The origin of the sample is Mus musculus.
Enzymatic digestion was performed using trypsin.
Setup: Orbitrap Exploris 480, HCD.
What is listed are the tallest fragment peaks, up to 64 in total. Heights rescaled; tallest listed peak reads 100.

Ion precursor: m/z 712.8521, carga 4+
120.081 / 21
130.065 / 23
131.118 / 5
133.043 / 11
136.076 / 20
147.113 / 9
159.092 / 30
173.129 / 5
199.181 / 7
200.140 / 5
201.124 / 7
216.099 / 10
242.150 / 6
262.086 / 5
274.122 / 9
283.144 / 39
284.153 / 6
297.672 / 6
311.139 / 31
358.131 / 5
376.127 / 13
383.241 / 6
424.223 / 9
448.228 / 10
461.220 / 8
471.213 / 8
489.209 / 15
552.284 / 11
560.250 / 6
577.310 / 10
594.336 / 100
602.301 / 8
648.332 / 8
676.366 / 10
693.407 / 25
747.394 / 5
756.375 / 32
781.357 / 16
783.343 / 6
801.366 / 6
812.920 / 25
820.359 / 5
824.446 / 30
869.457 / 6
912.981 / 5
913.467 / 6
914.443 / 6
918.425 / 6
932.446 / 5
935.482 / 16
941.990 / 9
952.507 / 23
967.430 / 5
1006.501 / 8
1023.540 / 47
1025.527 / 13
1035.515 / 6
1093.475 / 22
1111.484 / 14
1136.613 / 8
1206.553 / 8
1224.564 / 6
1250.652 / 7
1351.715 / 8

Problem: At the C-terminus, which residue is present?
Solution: Lysine (K).

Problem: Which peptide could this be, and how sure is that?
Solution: FYIQGGDWGSLIC[Carbamidomethyl]TNIAQMVPNHVK (0.99)

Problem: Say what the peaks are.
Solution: {"120.08": "immonium F", "133.04": "immonium C(cam)", "136.08": "immonium Y", "147.11": "y1", "159.09": "immonium W", "173.13": "internal SL-CO", "201.12": "internal SL", "216.10": "internal TN", "242.15": "internal IQ", "262.09": "internal C[Carbamidomethyl]T", "274.12": "internal IC[Carbamidomethyl]", "283.14": "a2", "297.67": "y5++", "311.14": "b2", "376.13": "internal C[Carbamidomethyl]TN", "383.24": "y3", "424.22": "b3", "448.23": "internal VPNH", "489.21": "internal IC[Carbamidomethyl]TN", "552.28": "b4", "577.31": "y5-NH3", "594.34": "y5", "676.37": "y12++", "693.41": "y6", "756.38": "y13++", "781.36": "b7", "812.92": "y14++", "824.45": "y7", "869.46": "y15++", "912.98": "y16++", "935.48": "y8-NH3", "952.51": "y8", "967.43": "b8", "1006.50": "y9-NH3", "1023.54": "y9", "1025.53": "y18-H2O++", "1093.48": "b10-H2O", "1111.48": "b10", "1136.61": "y10", "1206.55": "b11-H2O", "1224.56": "b11", "1250.65": "y11", "1351.72": "y12"}

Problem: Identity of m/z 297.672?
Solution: Assignment for m/z 297.672: y5++, i.e. the last 5 residues (PNHVK), charge 2+.